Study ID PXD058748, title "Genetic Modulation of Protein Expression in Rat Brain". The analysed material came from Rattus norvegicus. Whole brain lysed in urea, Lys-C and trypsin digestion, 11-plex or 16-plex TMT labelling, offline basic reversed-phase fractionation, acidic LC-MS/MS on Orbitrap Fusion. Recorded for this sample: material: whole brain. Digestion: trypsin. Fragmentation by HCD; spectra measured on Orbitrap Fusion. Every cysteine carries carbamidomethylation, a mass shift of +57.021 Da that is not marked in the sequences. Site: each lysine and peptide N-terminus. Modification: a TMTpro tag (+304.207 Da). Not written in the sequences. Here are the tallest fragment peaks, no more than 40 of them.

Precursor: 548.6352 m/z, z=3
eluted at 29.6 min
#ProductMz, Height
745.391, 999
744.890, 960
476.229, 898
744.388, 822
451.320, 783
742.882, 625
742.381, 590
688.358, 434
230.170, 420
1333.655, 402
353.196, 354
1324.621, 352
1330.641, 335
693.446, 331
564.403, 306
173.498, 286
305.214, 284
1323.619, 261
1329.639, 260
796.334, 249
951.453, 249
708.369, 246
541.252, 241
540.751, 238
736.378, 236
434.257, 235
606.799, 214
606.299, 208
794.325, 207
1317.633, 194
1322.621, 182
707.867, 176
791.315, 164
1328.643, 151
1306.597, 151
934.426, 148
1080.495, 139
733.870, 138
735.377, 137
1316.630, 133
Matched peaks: y1 451.320 | y2 564.403 | y3 693.446 | b1 434.257 | b3^2 353.196 | b5 951.453 | b5^2 476.229 | b6 1080.495 | b6^2 540.751 | b3-NH3 688.358 | b5-NH3 934.426 | tag ion 305.214 | b6^2 13C 541.252
ID: ERDMDELK
Confidence in the match: 99%
Mods: only the fixed ones
Share of listed intensity explained: 34%
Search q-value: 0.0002
Protein's organism: Rattus norvegicus
Observed mass: 1642.884 Da